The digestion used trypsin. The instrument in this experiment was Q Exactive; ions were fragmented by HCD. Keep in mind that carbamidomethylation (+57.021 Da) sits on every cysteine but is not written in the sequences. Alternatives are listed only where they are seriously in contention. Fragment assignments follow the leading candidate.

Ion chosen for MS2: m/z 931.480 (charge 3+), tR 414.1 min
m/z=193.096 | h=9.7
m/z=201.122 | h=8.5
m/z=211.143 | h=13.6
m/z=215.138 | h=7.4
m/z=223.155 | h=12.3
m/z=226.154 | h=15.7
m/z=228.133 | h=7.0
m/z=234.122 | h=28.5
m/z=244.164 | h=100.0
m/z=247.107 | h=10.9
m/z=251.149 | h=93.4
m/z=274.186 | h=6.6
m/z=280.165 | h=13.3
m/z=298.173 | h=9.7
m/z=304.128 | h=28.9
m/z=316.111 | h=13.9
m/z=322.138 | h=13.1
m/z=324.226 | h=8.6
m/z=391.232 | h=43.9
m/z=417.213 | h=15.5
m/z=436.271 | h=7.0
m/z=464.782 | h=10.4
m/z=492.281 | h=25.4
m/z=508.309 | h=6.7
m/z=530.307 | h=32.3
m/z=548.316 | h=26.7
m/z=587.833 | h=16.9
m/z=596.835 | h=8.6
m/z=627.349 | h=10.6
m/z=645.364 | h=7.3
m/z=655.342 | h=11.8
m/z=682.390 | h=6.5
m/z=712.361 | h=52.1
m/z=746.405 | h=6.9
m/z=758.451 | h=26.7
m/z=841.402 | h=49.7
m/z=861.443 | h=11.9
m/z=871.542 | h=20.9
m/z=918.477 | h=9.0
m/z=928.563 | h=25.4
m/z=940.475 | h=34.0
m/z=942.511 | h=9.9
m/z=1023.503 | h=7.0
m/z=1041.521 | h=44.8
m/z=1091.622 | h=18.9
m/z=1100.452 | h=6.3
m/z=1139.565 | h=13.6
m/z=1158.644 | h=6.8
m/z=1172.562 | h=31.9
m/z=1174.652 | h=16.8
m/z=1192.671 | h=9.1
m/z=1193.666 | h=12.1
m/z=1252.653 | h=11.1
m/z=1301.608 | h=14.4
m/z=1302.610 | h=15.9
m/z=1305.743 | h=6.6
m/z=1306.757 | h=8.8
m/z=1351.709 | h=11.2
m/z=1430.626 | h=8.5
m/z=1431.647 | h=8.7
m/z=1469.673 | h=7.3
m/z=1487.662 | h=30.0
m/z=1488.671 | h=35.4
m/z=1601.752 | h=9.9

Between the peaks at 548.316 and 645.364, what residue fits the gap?
Observed 97.048, residue mass 97.053, matched to proline (P).

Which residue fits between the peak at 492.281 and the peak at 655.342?
The spacing of 163.061 matches tyrosine (Y), whose residue mass is 163.063.

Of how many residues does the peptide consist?
Residues: 25.

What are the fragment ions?
201.122 internal TV; 211.143 internal PI; 215.138 internal TL; 223.155 a2; 226.154 y2-18; 244.164 y2; 251.149 b2; 280.165 internal PTV-18; 298.173 internal PTV; 304.128 internal GYT-18; 316.111 internal GEE; 322.138 internal GYT; 324.226 internal PIL; 391.232 y3; 436.271 b8^2; 464.782 b9^2; 492.281 y4; 508.309 internal PTVPI; 530.307 b5-18; 548.316 b5; 587.833 b11-18^2; 596.835 b11^2; 627.349 b6-18; 645.364 b6; 655.342 y5; 712.361 y6; 746.405 b14^2; 758.451 b7; 841.402 y7; 871.542 b8; 928.563 b9; 940.475 y8; 1023.503 y9-18; 1041.521 y9; 1091.622 b10; 1172.562 y10; 1174.652 b11-18; 1192.671 b11; 1193.666 b11 iso1; 1301.608 y11; 1302.610 y11 iso1; 1305.743 b12; 1306.757 b12 iso1; 1430.626 y12; 1469.673 y13-18; 1487.662 y13; 1488.671 y13 iso1

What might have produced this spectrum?
LHPTVPILGYTLGEEMTVEGYTFPK - 0.99

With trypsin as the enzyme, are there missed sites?
No missed cleavages.